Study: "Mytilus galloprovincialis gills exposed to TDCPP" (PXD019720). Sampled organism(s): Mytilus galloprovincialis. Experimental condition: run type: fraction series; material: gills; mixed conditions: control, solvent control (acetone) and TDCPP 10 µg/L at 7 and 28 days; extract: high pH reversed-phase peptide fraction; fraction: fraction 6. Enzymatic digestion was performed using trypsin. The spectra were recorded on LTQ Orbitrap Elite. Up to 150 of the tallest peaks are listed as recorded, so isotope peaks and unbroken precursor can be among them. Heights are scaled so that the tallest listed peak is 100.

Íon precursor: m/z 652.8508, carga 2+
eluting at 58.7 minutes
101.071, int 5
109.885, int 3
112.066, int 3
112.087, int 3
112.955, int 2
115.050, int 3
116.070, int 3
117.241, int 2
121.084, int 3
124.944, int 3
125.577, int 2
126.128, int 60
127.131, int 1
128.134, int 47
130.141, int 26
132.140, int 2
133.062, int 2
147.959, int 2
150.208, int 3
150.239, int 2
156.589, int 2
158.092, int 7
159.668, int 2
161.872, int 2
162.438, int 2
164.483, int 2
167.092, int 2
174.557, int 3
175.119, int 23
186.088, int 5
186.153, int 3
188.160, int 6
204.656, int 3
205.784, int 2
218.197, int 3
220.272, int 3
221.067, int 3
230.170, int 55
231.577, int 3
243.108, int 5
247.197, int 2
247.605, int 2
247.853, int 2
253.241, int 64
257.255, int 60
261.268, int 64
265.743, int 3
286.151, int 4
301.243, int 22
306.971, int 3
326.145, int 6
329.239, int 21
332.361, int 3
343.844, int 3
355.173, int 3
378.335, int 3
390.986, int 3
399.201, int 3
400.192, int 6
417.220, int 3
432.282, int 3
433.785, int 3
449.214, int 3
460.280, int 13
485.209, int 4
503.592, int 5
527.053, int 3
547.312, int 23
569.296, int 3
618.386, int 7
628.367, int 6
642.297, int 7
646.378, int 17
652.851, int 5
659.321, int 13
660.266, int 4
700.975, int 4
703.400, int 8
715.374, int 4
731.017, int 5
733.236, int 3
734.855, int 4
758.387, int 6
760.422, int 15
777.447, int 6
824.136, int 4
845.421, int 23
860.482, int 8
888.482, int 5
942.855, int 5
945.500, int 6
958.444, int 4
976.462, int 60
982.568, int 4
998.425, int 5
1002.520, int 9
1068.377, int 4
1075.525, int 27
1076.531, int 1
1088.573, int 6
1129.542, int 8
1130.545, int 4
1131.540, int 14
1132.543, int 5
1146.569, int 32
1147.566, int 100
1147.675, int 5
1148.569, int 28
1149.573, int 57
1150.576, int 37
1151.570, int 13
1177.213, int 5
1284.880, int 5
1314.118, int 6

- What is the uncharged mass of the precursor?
  The neutral mass is 1303.687 Da, from (m/z − 1.00728) × 2.

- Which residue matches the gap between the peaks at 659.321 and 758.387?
  The spacing comes out at 99.066. That corresponds to valine (V), residue mass 99.068.

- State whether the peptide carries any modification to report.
  Yes, specifically a TMT 6/10/11-plex tag on the N-terminus.

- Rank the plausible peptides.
  (tmt)-VMSVGGQGGQR - confident

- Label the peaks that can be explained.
  126.128 (reporter ion), 976.462 (y(10)), 230.170 (whole tag), 128.134 (reporter ion), 130.141 (reporter ion), 547.312 (b(3)), 175.119 (y(1)), 845.421 (y(9)), 301.243 (a(1)), 329.239 (b(1)), 646.378 (b(4)), 760.422 (b(6)), 659.321 (y(7)), 460.280 (b(2)), 1002.520 (b(9)), 703.400 (b(5)), 860.482 (a(7)), 618.386 (a(4)), 158.092 (y(1)-NH3), 642.297 (y(7)-NH3), 758.387 (y(8)), 628.367 (b(4)-H2O), 945.500 (b(8)), 400.192 (y(4)-NH3), 101.071 (imm Q), 652.851 (p++), 888.482 (b(7)), 243.108 (int(GGQ)), 958.444 (y(10)-H2O), 286.151 (y(2)-NH3), 432.282 (a(2)), 417.220 (y(4)), 112.087 (imm R-NH3), 127.131 (reporter ion)